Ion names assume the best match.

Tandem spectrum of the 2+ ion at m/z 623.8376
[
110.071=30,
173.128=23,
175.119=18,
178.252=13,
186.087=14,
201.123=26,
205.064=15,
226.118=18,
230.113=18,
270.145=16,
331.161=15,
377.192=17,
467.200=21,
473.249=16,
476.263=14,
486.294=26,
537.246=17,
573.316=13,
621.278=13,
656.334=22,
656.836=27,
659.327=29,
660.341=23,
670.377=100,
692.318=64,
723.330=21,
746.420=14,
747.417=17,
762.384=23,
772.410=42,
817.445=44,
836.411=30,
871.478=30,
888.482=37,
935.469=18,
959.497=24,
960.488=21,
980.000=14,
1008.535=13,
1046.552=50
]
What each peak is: 486.294: y(4), 670.377: y(6), 817.445: y(7), 888.482: y(8), 1046.552: y(10), 201.123: b(2), 270.145: b(3)-H2O, 656.334: b(7)-H2O, 173.128: a(2), 230.113: internal-SAA, 331.161: internal-TSAA
Assignment: VTSAAFPSPIEK
Probability correct: 99%
Mods: none | Elemental formula: C57H91N13O18 | Monoisotopic mass: 1245.6605 Da | Precursor error: +0.1 ppm | Share of listed intensity explained: 37% | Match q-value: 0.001 | Precursor neutral mass: 1245.661 Da | Order not shown by the fragments: V1-T2, S3-A4, P7-S8, P9-K12

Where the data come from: Experimental condition: organism: Saccharomyces cerevisiae. Peptides were produced with trypsin as the protease. Spectra were acquired by HCD fragmentation.